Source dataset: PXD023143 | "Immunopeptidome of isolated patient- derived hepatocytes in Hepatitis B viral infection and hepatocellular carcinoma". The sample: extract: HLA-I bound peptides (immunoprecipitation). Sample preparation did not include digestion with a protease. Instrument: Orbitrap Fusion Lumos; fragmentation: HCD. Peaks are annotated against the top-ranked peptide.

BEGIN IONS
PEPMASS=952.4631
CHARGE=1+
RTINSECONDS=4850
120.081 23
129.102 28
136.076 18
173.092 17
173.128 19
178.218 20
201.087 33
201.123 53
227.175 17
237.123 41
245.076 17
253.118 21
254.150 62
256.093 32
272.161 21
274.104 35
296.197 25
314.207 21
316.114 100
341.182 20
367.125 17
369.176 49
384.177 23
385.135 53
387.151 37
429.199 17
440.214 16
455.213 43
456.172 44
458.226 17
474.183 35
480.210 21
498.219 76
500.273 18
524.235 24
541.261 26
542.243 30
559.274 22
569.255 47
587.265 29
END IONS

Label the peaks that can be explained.
253.118: y2 +SF | 201.087: b2 +AE | 316.114: b3 +D | 387.151: b4 +A | 474.183: b5 +S | 587.265: b6 +L | 456.172: b5-18 | 569.255: b6-18 | 173.092: a2 | 559.274: a6 | 254.150: internal ASL-18 | 256.093: internal DAS-18 | 272.161: internal ASL | 274.104: internal DAS | 296.197: internal SLL-18 | 314.207: internal SLL | 120.081: F immonium

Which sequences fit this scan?
AEDASLLSF (confidence 99%)

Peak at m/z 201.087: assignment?
Assignment for m/z 201.087: b2, i.e. the first 2 residues (AE), charge 1+.

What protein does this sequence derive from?
Apolipoprotein C-III (APOC3, P02656), residues 23 to 31.